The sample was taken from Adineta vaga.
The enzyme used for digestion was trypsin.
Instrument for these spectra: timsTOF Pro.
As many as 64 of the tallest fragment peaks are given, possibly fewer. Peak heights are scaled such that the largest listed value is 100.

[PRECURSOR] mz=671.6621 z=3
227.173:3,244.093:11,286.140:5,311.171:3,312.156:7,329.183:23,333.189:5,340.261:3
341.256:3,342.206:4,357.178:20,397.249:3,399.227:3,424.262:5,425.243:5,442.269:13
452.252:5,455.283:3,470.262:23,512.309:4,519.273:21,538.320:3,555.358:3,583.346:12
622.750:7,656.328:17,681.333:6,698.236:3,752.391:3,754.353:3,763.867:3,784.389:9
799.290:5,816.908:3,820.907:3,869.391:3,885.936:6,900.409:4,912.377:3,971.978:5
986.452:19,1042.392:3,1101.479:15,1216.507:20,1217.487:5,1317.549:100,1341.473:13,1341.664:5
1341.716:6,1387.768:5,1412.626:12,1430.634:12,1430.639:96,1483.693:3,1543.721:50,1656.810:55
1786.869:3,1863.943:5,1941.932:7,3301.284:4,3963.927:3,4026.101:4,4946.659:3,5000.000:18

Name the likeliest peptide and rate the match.
1) AGDILIITDDSDQHWWK (0.99)

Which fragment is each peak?
b3: 244.093
internal-GDI: 286.140
a4: 329.183
y2: 333.189
internal-ILI: 340.261
internal-DIL: 342.206
b4: 357.178
internal-GDIL: 399.227
a5: 442.269
b5-H2O: 452.252
internal-DILI: 455.283
b5: 470.262
y3: 519.273
b6: 583.346
y4: 656.328
y5: 784.389
y7: 986.452
y8: 1101.479
y9: 1216.507
y10: 1317.549
y11-H2O: 1412.626
y11: 1430.634
y12: 1543.721
y13: 1656.810
y16: 1941.932

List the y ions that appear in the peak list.
y2, y3, y4, y5, y7, y8, y9, y10, y11, y12, y13 and y16.

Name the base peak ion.
The signal at m/z 1317.549 corresponds to y10, namely the last 10 residues (TDDSDQHWWK), charge 1+.

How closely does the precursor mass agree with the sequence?
By calculation the m/z is 671.6619, which means an error of +0.3 ppm.

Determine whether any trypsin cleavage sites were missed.
None.